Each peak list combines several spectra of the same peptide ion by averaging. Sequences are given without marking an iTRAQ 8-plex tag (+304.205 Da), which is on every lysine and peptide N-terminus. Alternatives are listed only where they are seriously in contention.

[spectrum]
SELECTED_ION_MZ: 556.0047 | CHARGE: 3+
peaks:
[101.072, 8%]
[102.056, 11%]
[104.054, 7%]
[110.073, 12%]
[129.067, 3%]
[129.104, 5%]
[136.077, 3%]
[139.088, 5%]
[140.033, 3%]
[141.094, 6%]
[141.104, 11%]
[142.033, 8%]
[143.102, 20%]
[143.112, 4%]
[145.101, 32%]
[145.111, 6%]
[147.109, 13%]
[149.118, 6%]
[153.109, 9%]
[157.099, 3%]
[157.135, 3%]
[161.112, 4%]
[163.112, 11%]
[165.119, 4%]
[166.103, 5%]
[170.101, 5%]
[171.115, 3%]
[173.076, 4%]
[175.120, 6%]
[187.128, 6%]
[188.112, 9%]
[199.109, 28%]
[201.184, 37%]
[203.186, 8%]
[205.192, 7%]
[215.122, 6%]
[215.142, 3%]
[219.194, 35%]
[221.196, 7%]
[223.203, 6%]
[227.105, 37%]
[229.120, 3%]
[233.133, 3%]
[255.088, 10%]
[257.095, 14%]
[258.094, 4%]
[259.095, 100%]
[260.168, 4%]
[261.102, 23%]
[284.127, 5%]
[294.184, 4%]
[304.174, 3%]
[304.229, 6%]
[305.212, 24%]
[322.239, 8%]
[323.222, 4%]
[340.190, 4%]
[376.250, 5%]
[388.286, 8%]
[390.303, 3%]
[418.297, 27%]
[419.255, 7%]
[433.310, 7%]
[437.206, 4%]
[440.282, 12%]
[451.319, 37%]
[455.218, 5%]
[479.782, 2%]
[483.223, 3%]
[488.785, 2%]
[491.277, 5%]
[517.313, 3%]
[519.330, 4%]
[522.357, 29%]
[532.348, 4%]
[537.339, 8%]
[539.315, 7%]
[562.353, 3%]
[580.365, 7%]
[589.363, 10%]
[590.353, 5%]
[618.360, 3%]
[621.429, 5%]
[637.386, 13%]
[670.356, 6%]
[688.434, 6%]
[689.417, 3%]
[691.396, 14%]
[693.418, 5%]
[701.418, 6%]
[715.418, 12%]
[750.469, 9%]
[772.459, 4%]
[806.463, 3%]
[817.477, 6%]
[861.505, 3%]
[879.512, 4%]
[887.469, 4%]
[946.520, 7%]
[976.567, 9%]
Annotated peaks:
y1 +K: 451.319
y2 +A: 522.357
y3 +V: 621.429
b1 +N: 419.255
b2 +L: 532.348
b3 +G: 589.363
b4 +V: 688.434
b5 +E: 817.477
b6 +E: 946.520
y1-H2O: 433.310
Imm-E: 102.056
cleaved tag: 305.212
Candidate peptides: {"NLGVEEVVAK": "90%"}
PTMs: only the fixed ones | Elemental formula: C60[13C]14H128N18[15N]2O22 | Calculated monoisotopic mass: 1664.9922 Da | Bonds covered: 9 of 9 | Organism: Escherichia coli

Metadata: Species of origin: Escherichia coli. Peptides were fragmented with HCD.